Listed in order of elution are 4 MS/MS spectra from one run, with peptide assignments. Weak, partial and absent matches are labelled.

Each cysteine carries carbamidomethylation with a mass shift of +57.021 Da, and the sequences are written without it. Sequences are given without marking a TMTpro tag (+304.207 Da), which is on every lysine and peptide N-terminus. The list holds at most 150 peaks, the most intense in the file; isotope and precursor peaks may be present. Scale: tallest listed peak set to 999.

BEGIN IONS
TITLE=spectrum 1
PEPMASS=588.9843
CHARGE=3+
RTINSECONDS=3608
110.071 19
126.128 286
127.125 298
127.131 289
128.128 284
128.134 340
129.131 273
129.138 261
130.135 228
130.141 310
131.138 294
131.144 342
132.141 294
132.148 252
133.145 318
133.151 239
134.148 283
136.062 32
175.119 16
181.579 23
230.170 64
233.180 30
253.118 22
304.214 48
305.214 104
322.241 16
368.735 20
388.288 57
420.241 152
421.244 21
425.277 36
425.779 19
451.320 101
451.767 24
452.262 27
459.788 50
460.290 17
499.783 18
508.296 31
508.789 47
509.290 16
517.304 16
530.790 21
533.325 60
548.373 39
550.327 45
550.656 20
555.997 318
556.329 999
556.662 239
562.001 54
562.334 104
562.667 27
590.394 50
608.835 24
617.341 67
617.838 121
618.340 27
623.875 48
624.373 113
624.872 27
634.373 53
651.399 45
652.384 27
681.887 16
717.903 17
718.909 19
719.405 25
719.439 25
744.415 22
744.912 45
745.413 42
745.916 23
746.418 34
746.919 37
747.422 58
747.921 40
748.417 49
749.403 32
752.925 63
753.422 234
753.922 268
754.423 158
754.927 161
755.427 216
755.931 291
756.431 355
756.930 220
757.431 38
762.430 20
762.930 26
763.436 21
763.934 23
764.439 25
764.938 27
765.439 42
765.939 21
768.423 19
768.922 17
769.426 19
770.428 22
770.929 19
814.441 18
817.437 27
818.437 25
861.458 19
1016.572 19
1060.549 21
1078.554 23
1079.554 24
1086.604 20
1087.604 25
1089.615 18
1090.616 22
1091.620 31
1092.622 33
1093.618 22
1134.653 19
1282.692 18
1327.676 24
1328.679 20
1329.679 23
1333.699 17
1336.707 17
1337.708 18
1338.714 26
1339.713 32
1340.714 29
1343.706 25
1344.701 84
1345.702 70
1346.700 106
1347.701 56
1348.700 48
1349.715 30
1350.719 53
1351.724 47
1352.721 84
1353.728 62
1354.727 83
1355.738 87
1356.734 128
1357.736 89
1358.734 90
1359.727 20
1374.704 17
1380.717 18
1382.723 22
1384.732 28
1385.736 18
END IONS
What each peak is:
| m/z | ion |
|---|---|
| 451.320 | y1 |
| 304.214 | y2^2 |
| 368.735 | y3^2 |
| 425.277 | y4^2 |
| 420.241 | b1 |
| 533.325 | b2 |
| 634.373 | b3 |
| 719.439 | y3-17 |
| 459.788 | y5-98^2 |
| 623.875 | y8-98^2 |
| 817.437 | b5-98 |
| 555.997 | p-98^3 |
| 305.214 | tag ion |
| 126.128 | tag reporter |
| 127.125 | tag reporter |
| 127.131 | tag reporter |
| 128.128 | tag reporter |
| 128.134 | tag reporter |
| 129.131 | tag reporter |
| 129.138 | tag reporter |
| 130.135 | tag reporter |
| 130.141 | tag reporter |
| 131.138 | tag reporter |
| 131.144 | tag reporter |
| 132.141 | tag reporter |
| 132.148 | tag reporter |
| 133.145 | tag reporter |
| 133.151 | tag reporter |
| 134.148 | tag reporter |
| 421.244 | b1 iso1 |
| 425.779 | y4^2 iso1 |
| 460.290 | y5-98^2 iso1 |
| 556.329 | p-98^3 iso1 |
| 556.662 | p-98^3 iso2 |
| 624.373 | y8-98^2 iso1 |
| 624.872 | y8-98^2 iso2 |
| 818.437 | b5-98 iso1 |
Top hit: DLTNS[Phospho]LERK at M+1 (prob. 55%)

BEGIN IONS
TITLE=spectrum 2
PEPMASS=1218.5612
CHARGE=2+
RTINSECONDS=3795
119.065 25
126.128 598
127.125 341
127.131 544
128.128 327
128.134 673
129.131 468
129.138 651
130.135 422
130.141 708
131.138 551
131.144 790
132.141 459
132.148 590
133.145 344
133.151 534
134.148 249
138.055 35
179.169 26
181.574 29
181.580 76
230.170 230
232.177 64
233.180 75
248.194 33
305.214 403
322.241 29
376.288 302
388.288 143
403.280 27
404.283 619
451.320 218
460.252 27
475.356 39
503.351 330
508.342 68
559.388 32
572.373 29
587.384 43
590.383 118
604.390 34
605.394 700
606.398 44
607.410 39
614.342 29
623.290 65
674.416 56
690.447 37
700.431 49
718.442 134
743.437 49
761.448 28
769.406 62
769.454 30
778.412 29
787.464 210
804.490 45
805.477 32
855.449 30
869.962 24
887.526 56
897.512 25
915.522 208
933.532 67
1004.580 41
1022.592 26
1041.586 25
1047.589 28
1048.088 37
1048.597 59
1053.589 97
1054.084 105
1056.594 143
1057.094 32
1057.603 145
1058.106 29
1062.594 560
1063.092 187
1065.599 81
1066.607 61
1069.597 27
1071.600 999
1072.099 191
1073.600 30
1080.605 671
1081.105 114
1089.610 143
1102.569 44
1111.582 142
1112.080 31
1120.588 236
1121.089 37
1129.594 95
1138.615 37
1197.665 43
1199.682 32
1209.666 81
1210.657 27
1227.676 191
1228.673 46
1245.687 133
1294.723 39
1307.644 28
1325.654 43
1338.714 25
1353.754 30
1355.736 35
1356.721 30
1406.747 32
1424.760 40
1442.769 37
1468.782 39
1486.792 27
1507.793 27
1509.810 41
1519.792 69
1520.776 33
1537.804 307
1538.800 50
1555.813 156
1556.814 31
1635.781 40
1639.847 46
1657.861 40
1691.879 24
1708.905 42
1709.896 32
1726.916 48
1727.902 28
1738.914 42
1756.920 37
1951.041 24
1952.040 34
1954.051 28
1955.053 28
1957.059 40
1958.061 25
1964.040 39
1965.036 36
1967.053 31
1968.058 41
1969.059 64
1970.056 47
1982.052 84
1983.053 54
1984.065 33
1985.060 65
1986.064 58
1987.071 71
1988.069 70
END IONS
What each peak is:
| m/z | ion |
|---|---|
| 451.320 | y1 |
| 508.342 | y2 |
| 605.394 | y3 |
| 404.283 | b1 |
| 503.351 | b2 |
| 590.383 | b3 |
| 718.442 | b4 |
| 587.384 | y3-18 |
| 674.416 | y4-98 |
| 761.448 | y5-98 |
| 1004.580 | y7-98 |
| 1325.654 | y10-98 |
| 572.373 | b3-18 |
| 700.431 | b4-18 |
| 787.464 | b5-98 |
| 915.522 | b6-98 |
| 1069.597 | b8-98 |
| 376.288 | a1 |
| 475.356 | a2 |
| 690.447 | a4 |
| 305.214 | tag ion |
| 126.128 | tag reporter |
| 127.125 | tag reporter |
| 127.131 | tag reporter |
| 128.128 | tag reporter |
| 128.134 | tag reporter |
| 129.131 | tag reporter |
| 129.138 | tag reporter |
| 130.135 | tag reporter |
| 130.141 | tag reporter |
| 131.138 | tag reporter |
| 131.144 | tag reporter |
| 132.141 | tag reporter |
| 132.148 | tag reporter |
| 133.145 | tag reporter |
| 133.151 | tag reporter |
| 134.148 | tag reporter |
| 606.398 | y3 iso1 |
Top hit: VVSQS[Phospho]QPGS[Phospho]RSSS[Phospho]PGK (prob. 85%)

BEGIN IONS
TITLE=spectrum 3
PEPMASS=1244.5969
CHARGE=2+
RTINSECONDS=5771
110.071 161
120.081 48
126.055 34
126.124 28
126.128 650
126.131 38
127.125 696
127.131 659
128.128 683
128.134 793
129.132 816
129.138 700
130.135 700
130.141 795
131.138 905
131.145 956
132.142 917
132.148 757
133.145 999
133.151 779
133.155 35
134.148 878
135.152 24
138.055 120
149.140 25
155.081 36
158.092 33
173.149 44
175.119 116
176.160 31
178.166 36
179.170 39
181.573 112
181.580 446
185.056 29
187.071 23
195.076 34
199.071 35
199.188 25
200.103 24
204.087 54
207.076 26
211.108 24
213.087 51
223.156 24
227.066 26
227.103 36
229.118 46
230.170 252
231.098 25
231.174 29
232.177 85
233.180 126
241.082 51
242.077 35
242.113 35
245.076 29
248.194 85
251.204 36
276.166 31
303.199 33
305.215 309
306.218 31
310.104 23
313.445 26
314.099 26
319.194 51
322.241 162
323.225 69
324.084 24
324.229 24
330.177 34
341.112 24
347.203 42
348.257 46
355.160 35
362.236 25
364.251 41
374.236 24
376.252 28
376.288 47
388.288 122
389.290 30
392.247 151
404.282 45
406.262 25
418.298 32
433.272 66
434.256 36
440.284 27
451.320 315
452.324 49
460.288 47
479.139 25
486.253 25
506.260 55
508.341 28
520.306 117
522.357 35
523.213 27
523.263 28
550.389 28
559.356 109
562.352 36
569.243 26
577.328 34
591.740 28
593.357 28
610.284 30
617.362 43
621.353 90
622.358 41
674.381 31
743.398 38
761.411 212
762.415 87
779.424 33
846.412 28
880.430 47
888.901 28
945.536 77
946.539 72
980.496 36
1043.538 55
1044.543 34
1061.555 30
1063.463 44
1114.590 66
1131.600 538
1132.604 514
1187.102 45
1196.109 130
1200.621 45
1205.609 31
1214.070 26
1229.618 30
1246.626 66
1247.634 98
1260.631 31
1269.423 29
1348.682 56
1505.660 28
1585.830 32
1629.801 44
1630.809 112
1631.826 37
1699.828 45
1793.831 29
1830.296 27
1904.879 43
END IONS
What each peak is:
| m/z | ion |
|---|---|
| 175.119 | y1 |
| 276.166 | y2 |
| 347.203 | y3 |
| 460.288 | y4 |
| 559.356 | y5 |
| 945.536 | y9 |
| 1131.600 | y11 |
| 1246.626 | y12 |
| 392.247 | b1 |
| 520.306 | b2 |
| 621.353 | b3 |
| 779.424 | b5 |
| 1061.555 | b8 |
| 158.092 | y1-17 |
| 330.177 | y3-17 |
| 674.381 | b4-18 |
| 761.411 | b5-18 |
| 1043.538 | b8-18 |
| 364.251 | a1 |
| 593.357 | a3 |
| 242.113 | internal SPG |
| 305.215 | tag ion |
| 126.124 | tag reporter |
| 126.128 | tag reporter |
| 126.131 | tag reporter |
| 127.125 | tag reporter |
| 127.131 | tag reporter |
| 128.128 | tag reporter |
| 128.134 | tag reporter |
| 129.132 | tag reporter |
| 129.138 | tag reporter |
| 130.135 | tag reporter |
| 130.141 | tag reporter |
| 131.138 | tag reporter |
| 131.145 | tag reporter |
| 132.142 | tag reporter |
| 132.148 | tag reporter |
| 133.145 | tag reporter |
| 133.151 | tag reporter |
| 133.155 | tag reporter |
| 134.148 | tag reporter |
| 135.152 | tag reporter |
| 306.218 | tag ion iso1 |
| 622.358 | b3 iso1 |
| 762.415 | b5-18 iso1 |
| 946.539 | y9 iso1 |
| 1044.543 | b8-18 iso1 |
| 1132.604 | y11 iso1 |
| 1247.634 | y12 iso1 |
Top hit: SQTASPGQT[Phospho]N[Deamidated]GEGSLEVLATR (prob. 90%)

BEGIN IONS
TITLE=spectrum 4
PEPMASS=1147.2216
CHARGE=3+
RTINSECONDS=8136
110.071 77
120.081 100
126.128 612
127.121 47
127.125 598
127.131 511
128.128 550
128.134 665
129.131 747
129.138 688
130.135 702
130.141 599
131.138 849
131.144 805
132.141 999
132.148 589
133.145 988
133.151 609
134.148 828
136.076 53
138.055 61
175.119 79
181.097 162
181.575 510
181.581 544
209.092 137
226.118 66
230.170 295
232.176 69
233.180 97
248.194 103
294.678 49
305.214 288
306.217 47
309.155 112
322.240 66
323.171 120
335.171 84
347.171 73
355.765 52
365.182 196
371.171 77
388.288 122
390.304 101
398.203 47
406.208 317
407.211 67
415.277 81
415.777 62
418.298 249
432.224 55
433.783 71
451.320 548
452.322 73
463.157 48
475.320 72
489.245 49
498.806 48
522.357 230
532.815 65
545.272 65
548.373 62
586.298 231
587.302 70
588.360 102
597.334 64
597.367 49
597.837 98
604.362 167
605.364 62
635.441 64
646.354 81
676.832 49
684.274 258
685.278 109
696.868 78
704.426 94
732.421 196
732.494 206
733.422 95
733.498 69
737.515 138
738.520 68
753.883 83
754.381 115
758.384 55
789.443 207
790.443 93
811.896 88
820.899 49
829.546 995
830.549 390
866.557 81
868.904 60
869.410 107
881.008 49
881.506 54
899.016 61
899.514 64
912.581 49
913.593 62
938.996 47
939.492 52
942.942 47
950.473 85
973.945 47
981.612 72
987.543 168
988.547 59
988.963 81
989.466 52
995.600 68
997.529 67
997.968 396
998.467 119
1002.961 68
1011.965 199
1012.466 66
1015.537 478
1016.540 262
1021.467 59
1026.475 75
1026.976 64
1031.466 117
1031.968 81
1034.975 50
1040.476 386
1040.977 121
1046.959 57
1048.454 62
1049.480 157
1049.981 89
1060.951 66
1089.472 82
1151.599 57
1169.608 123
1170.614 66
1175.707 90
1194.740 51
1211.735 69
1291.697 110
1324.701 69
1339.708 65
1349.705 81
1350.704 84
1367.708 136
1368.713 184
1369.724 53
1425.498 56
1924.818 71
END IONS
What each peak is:
| m/z | ion |
|---|---|
| 451.320 | y1 |
| 522.357 | y2 |
| 635.441 | y3 |
| 732.494 | y4 |
| 829.546 | y5 |
| 415.277 | y5^2 |
| 1291.697 | y9 |
| 646.354 | y9^2 |
| 418.298 | b1 |
| 475.320 | b2 |
| 604.362 | b3 |
| 732.421 | b4 |
| 789.443 | b5 |
| 1015.537 | b7 |
| 1169.608 | b9 |
| 1367.708 | b11 |
| 912.581 | y6-98 |
| 597.367 | y9-98^2 |
| 997.529 | b7-18 |
| 1151.599 | b9-18 |
| 1349.705 | b11-18 |
| 390.304 | a1 |
| 704.426 | a4 |
| 987.543 | a7 |
| 323.171 | internal PPQ |
| 463.157 | internal T[Phospho]PPS |
| 305.214 | tag ion |
| 126.128 | tag reporter |
| 127.121 | tag reporter |
| 127.125 | tag reporter |
| 127.131 | tag reporter |
| 128.128 | tag reporter |
| 128.134 | tag reporter |
| 129.131 | tag reporter |
| 129.138 | tag reporter |
| 130.135 | tag reporter |
| 130.141 | tag reporter |
| 131.138 | tag reporter |
| 131.144 | tag reporter |
| 132.141 | tag reporter |
| 132.148 | tag reporter |
| 133.145 | tag reporter |
| 133.151 | tag reporter |
| 134.148 | tag reporter |
| 306.217 | tag ion iso1 |
| 415.777 | y5^2 iso1 |
| 452.322 | y1 iso1 |
| 605.364 | b3 iso1 |
| 733.422 | b4 iso1 |
| 733.498 | y4 iso1 |
| 790.443 | b5 iso1 |
| 830.549 | y5 iso1 |
| 988.547 | a7 iso1 |
| 1016.540 | b7 iso1 |
| 1170.614 | b9 iso1 |
| 1350.704 | b11-18 iso1 |
| 1368.713 | b11 iso1 |
| 1369.724 | b11 iso2 |
Top hit: LGEQGPEPGPTPPQT[Phospho]PT[Phospho]PPST[Phospho]PPLAK (prob. 80%) or LGEQGPEPGPTPPQT[Phospho]PT[Phospho]PPS[Phospho]TPPLAK (prob. 5%) or LGEQGPEPGPT[Phospho]PPQT[Phospho]PTPPST[Phospho]PPLAK (prob. 5%) or LGEQGPEPGPT[Phospho]PPQTPT[Phospho]PPST[Phospho]PPLAK (prob. 5%)
Too few site-determining ions to place the modification firmly.

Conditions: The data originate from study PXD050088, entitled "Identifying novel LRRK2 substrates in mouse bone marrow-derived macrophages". Sample: Mus musculus. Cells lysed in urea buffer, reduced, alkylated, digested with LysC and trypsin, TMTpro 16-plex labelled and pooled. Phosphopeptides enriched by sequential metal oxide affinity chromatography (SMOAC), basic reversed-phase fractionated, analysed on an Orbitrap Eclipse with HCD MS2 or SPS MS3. Sample conditions: material: bone marrow-derived macrophages. Proteolysis was carried out with trypsin. Spectra from Orbitrap Eclipse, fragmentation method HCD.